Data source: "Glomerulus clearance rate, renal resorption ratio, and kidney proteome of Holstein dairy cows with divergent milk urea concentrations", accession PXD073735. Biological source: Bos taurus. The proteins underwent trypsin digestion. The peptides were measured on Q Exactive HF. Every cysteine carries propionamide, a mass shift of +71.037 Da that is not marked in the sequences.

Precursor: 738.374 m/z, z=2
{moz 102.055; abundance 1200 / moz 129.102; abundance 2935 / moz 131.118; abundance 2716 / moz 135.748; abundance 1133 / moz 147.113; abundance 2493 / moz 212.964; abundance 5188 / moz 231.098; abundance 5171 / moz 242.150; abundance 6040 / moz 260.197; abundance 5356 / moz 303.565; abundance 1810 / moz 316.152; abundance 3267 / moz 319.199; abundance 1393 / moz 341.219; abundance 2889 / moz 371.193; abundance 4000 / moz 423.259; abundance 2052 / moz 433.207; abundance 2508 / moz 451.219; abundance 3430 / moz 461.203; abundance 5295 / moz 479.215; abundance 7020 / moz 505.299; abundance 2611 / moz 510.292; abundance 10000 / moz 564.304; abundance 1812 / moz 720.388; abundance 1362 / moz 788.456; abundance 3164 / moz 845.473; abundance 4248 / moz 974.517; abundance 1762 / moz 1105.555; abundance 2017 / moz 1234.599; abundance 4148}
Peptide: LQEMEGPSVSVTAK, confident, 99%
Theoretical neutral mass: 1474.7337 Da
Intensity explained: 37%
Cleavages seen: 8 of 13
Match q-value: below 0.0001
Protein: Collagen alpha-1(XIV) chain (COL14A1, E1BA17)
Residues: 1000-1013
Organism: Bos taurus
Observed mass: 1474.733 Da
Residues the ladder does not order: L1-Q2, P7-V9, S10-V11, T12-A13
Peak assignments:
242.150,b2
845.473,y9
1234.599,y12
371.193,b3
788.456,y8
129.102,y1-H2O
505.299,y5
147.113,y1
1105.555,y11
974.517,y10
319.199,y3
102.055,Imm-E